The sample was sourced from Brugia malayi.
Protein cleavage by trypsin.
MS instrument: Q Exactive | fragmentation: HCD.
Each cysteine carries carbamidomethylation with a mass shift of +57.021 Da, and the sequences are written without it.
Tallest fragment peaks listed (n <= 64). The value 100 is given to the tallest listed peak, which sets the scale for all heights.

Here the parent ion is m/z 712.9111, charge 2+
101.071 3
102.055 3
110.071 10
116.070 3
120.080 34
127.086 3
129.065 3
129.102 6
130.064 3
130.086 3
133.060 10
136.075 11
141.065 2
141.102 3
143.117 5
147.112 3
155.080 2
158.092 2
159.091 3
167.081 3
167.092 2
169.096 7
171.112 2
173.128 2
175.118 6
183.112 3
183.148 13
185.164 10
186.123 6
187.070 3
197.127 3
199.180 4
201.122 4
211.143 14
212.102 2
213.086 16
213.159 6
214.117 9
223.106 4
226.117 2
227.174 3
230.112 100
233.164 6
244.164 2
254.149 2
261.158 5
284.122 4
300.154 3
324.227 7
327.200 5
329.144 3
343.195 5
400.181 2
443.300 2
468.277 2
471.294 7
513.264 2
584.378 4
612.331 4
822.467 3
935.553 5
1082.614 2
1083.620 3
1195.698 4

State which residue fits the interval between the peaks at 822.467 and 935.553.
Between the peaks lies a gap of 113.086, matching leucine or isoleucine (L/I), for which the residue mass is 113.084.

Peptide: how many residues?
The peptide is 13 residues long.

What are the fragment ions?
120.080 [imm F]; 133.060 [y1]; 141.102 [AP-CO internal]; 169.096 [AP internal]; 183.148 [PI-CO internal]; 185.164 [a2]; 186.123 [VN-CO internal]; 187.070 [DA internal]; 199.180 [IL-CO internal]; 211.143 [PI internal]; 212.102 [y2-H2O]; 213.086 [y2-NH3]; 213.159 [b2]; 214.117 [VN internal]; 227.174 [IL internal]; 230.112 [y2]; 233.164 [LF-CO internal]; 261.158 [LF internal]; 284.122 [DAP internal]; 324.227 [PIL internal]; 327.200 [b3]; 329.144 [NVD internal]; 343.195 [y3]; 400.181 [NVDA internal]; 471.294 [PILF internal]; 584.378 [PILFI internal]; 612.331 [b6]; 822.467 [b8]; 935.553 [b9]; 1082.614 [b10]; 1083.620 [b10+i]; 1195.698 [b11]

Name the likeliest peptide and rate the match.
LVNVDAPILFIPN (confidence 99%)